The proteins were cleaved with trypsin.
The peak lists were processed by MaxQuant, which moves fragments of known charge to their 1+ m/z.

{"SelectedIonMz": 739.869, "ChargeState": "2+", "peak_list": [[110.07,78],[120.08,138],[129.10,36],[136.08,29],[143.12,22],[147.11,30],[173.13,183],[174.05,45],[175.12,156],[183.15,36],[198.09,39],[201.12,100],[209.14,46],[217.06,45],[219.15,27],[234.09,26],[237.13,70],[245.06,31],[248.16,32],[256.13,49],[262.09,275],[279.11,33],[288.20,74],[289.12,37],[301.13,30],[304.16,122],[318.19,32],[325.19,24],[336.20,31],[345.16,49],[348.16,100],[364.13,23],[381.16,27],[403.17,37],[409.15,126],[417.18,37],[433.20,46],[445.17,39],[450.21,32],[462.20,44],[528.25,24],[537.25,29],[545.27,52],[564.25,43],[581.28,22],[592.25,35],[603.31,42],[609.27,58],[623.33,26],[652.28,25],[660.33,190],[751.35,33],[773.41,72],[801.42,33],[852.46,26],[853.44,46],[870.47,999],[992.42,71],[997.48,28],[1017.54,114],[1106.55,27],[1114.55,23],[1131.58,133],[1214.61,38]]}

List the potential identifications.
SIM[Oxidation]NFPIGGIEER, probability 0.99

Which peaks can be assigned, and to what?
immonium F at 120.08, a2 at 173.13, y1 at 175.12, b2 at 201.12, M[Oxidation]N-CO internal at 234.09, M[Oxidation]N internal at 262.09, y2 at 304.16, PIGG internal at 325.19, b3 at 348.16, M[Oxidation]NF internal at 409.15, y3 at 433.20, b4-NH3 at 445.17, b4 at 462.20, b5-CH4SO at 545.27, a5 at 581.28, b5-NH3 at 592.25, y5 at 603.31, b5 at 609.27, y6 at 660.33, y7 at 773.41, y8-H2O at 852.46, y8-NH3 at 853.44, y8 at 870.47, y9 at 1017.54, y10-NH3 at 1114.55, y10 at 1131.58, y11-CH4SO at 1214.61

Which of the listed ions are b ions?
b2, b3, b4 and b5.